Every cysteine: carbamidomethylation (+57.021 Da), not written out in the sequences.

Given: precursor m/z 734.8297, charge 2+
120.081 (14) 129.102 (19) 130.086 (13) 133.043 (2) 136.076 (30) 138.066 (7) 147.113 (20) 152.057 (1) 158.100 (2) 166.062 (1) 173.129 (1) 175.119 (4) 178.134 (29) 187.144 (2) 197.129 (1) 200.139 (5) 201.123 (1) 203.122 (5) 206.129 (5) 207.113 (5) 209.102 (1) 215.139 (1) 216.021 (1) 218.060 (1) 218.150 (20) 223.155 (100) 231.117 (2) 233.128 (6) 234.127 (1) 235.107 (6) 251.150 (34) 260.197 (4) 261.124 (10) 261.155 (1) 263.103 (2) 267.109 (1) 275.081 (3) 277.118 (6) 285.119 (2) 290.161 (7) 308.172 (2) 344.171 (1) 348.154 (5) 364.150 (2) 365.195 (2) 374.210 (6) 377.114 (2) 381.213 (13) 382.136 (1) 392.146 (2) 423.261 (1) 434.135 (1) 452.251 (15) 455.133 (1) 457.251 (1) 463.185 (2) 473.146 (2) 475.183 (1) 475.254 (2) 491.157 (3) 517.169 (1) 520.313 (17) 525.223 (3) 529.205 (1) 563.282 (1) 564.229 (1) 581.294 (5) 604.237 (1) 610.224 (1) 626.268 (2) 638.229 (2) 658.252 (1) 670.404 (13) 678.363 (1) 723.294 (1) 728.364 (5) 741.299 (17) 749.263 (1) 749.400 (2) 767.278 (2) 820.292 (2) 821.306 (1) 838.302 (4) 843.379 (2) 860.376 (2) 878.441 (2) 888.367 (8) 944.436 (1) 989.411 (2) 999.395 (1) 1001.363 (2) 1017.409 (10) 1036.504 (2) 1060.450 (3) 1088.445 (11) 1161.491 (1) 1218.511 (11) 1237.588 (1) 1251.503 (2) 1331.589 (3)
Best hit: HIGGCTDFEAYAK
ID confidence: 99%
Mass error: -0.3 ppm
Explained intensity: 71%
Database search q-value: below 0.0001
Protein's organism: Proteus mirabilis
Neutral mass: 1467.645 Da
Order not fixed by the main ion series: none
Fragment annotation: F immonium 120.081 | y1-H2O 129.102 | y1-NH3 130.086 | C(cam) immonium 133.043 | Y immonium 136.076 | y1 147.113 | y2-H2O 200.139 | y2-NH3 201.123 | internal AY-CO 207.113 | internal GC 218.060 | y2 218.150 | a2 223.155 | internal AY 235.107 | b2 251.150 | internal DF 263.103 | internal GGC 275.081 | internal FE 277.118 | b3-H2O 290.161 | b3 308.172 | internal FEA 348.154 | internal TDF 364.150 | b4 365.195 | internal CTD 377.114 | y3 381.213 | internal DFE 392.146 | internal GCTD 434.135 | y4 452.251 | internal DFEA 463.185 | b5 525.223 | y5-H2O 563.282 | y5 581.294 | b6 626.268 | b7-H2O 723.294 | y6 728.364 | b7 741.299 | a8 860.376 | b8 888.367 | y8 944.436 | a9 989.411 | b9-H2O 999.395 | b9 1017.409 | a10 1060.450 | b10 1088.445 | y10 1161.491 | y11 1218.511 | b11 1251.503 | y12 1331.589

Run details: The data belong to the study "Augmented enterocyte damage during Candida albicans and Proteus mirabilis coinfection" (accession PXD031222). The study covers Candida albicans and Proteus mirabilis HI4320. Recorded for this sample: strain: HI4320; medium: KBM cell culture medium; treatment: none (unconditioned medium); time: 5 h. The proteins underwent trypsin digestion. Measured on Q Exactive HF.